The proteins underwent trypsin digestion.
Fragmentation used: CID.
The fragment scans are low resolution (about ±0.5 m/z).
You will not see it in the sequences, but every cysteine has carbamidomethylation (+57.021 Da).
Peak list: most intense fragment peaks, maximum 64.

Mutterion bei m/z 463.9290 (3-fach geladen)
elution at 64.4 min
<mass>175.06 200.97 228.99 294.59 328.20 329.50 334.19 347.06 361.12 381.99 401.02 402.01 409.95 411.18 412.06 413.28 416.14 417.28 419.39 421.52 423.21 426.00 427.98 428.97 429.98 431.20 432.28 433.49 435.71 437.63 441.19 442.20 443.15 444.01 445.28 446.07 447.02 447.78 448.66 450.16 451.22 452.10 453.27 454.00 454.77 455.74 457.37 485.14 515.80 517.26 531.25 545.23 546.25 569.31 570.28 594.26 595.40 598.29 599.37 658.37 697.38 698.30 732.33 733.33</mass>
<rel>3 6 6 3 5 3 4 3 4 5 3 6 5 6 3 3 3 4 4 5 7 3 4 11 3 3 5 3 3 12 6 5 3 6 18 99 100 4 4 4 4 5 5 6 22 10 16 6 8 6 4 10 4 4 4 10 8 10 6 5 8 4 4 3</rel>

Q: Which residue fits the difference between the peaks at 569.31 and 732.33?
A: The difference is 163.02, which corresponds to tyrosine (Y), residue mass 163.06.

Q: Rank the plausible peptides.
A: ISPSLAYLEQIR
Certainty: 0.95

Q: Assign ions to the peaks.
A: y1 = 175.06; y4 = 545.23; y5 = 658.37; y7++ = 447.02; b6 = 569.31; b7 = 732.33; y4 isotope = 546.25